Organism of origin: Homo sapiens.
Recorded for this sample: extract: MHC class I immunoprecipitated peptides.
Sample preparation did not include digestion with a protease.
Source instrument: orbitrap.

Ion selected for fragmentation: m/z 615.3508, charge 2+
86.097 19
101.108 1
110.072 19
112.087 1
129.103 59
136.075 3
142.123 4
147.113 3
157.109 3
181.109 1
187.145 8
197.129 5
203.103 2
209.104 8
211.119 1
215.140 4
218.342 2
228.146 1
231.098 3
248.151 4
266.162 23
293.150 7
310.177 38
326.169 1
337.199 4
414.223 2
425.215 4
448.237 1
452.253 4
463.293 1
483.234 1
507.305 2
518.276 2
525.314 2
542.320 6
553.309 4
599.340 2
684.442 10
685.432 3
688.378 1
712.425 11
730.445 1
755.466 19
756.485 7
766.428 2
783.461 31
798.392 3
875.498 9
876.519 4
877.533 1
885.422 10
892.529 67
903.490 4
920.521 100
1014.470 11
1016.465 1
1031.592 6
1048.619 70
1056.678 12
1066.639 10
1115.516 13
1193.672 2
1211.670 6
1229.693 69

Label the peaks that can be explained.
mz,ion
310.18,y2 +KY
518.28,y4 +AH
688.38,y6 +GI
228.15,b2 +RA
414.22,b3 +W
542.32,b4 +K
599.34,b5 +G
712.43,b6 +I
783.46,b7 +A
920.52,b8 +H
1048.62,b9 +K
293.15,y2-NH3
211.12,b2-NH3
766.43,b7-NH3
903.49,b8-NH3
452.25,b8-NH3^2
1031.59,b9-NH3
755.47,a7
892.53,a8
1229.69,precursor
181.11,internal-AH-CO
209.10,internal-AH
266.16,internal-HK
337.20,internal-AHK
86.10,Imm-L/I
101.11,Imm-K
110.07,Imm-H
112.09,Imm-R-NH3
136.08,Imm-Y

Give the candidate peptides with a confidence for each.
RAWKGIAHKY (confident)

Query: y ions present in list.
y2, y4 and y6.

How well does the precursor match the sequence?
m/z calculated: 615.3487. Resulting error: +3.4 ppm.